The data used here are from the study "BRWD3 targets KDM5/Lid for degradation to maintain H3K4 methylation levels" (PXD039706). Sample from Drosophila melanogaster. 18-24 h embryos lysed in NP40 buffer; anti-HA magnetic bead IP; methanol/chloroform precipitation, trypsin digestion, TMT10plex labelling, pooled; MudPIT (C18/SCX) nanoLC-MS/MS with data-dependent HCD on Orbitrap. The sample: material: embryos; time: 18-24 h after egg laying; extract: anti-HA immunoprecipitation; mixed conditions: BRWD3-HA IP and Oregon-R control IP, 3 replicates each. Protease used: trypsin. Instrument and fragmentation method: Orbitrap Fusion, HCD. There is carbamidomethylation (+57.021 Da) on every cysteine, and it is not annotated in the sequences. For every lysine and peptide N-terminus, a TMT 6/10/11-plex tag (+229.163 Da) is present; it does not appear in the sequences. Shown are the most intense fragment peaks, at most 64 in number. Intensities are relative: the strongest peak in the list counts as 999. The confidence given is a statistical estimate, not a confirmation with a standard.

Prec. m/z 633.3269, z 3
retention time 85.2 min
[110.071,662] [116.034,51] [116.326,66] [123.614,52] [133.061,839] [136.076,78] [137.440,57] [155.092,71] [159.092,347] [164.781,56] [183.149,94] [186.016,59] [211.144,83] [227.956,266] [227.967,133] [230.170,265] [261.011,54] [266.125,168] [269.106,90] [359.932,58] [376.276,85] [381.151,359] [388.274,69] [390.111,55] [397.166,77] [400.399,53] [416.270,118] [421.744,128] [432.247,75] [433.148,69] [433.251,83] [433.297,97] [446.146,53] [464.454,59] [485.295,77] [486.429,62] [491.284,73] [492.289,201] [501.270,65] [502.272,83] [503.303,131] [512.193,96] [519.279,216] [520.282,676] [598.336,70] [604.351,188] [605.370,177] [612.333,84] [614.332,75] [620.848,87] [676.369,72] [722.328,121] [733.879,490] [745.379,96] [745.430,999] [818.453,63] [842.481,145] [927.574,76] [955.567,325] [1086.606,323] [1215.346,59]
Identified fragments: 133.061 -> y1+, 416.270 -> b2+, 503.303 -> b3+, 745.430 -> b5+, 842.481 -> b6+, 955.567 -> b7+, 1086.606 -> b8+, 612.333 -> b9++, 676.369 -> b10++, 733.879 -> b11++, 116.034 -> y1-NH3+, 485.295 -> b3-H2O+, 614.332 -> b4-H2O+, 388.274 -> a2+, 927.574 -> a7+, 183.149 -> internal LP-CO, 211.144 -> internal LP, 266.125 -> internal HQ, 269.106 -> internal MH, 381.151 -> internal HQD, 397.166 -> internal MHQ, 512.193 -> internal MHQD, 722.328 -> internal PIMHQD, 110.071 -> immonium H, 159.092 -> immonium W, 230.170 -> whole tag
Best candidate: SVSELPIMHQDWLN
ID confidence: 99%
Share of listed intensity explained: 62%
Observed mass: 1896.959 Da
Specificity: one end was not made by the enzyme